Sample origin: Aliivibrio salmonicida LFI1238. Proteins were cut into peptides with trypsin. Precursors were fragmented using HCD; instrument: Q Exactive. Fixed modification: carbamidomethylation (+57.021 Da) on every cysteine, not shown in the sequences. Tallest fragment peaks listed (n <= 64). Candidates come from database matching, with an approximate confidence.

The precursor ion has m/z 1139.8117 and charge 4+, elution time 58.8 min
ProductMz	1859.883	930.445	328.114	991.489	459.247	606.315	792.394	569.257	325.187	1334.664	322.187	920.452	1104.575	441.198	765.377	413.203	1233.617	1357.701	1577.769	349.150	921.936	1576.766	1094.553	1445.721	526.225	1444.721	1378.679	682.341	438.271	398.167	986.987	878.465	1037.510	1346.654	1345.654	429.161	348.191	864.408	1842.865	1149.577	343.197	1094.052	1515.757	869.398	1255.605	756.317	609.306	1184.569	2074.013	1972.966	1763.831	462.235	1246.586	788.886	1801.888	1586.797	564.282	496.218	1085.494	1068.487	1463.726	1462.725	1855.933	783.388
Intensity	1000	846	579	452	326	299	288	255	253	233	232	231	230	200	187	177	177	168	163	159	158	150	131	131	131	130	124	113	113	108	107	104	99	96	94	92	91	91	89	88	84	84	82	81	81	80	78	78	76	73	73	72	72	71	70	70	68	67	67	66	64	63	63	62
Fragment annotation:
* 1859.883 = y15
* 930.445 = y15^2
* 328.114 = internal PDD
* 991.489 = y7
* 459.247 = y3
* 606.315 = y4
* 792.394 = y5
* 569.257 = internal PDDIQ
* 325.187 = internal QLT-H2O
* 1334.664 = y10
* 322.187 = y2
* 920.452 = y6
* 1104.575 = y8
* 441.198 = internal PDDI
* 1233.617 = y9
* 1577.769 = y12 isotope
* 349.150 = internal FSN
* 921.936 = y15-NH3^2
* 1576.766 = y12
* 1094.553 = y18^2 isotope
* 1445.721 = b13 isotope
* 526.225 = internal PADNQ
* 1444.721 = b13
* 682.341 = internal PDDIQL
* 398.167 = internal PADN
* 986.987 = y16^2
* 1037.510 = y17^2
* 1346.654 = b12 isotope
* 1345.654 = b12
* 429.161 = internal TPDD
* 348.191 = b3
* 1842.865 = y15-NH3
* 1149.577 = y19-NH3^2
* 343.197 = internal QLT
* 1094.052 = y18^2
* 1515.757 = b14
* 609.306 = b5
* 2074.013 = y17
* 1972.966 = y16
* 462.235 = b4
* 1246.586 = b11
* 788.886 = y12^2
* 1801.888 = b17
* 1586.797 = b15
* 496.218 = internal FSNF
* 1463.726 = y11 isotope
* 1462.725 = y11
Top hit: IFSNFESGNIHVVAANTPDDIQLTIPADNQTEIAQWFHFR
Assignment confidence: firm
Other possibilities: none
Mods: none; Chemical formula: C206H303N55O63; Bonds covered: 24 of 39; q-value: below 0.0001; From protein: Zinc carboxypeptidase (VSAL_II0079, B6EQ65); Protein positions: 3-42; Measured neutral mass: 4555.218 Da